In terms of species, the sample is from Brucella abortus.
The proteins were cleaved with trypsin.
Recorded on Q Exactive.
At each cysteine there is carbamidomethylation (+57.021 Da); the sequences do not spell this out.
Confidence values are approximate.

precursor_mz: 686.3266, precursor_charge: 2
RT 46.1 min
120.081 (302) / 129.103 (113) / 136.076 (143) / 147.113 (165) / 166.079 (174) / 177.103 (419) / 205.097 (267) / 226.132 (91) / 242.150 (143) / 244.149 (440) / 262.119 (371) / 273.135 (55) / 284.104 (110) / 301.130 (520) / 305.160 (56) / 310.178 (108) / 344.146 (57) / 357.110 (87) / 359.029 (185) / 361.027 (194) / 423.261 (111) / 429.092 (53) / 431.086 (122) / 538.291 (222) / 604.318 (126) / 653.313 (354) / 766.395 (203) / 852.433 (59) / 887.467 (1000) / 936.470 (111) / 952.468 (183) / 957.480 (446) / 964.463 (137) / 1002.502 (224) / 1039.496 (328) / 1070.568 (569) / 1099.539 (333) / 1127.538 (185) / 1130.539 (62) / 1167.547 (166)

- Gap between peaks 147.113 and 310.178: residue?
  The spacing of 163.065 matches tyrosine (Y), whose residue mass is 163.063.

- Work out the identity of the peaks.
  y1 147.113
y2 310.178
y3 423.261
y4 538.291
y5 653.313
y6 766.395
y8 952.468
y9 1039.496
y11 1167.547
b2 205.097
b3 262.119
y1-H2O 129.103
a2 177.103
internal IN[Deamidated]D 344.146
imm(F) 120.081
imm(Y) 136.076

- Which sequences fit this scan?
  GFGASGEIN[Deamidated]DLYK
Chance of being right: 0.99

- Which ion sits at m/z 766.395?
  The peak at m/z 766.395 is the ion y6, which here means the last 6 residues (INDLYK), charge 1+.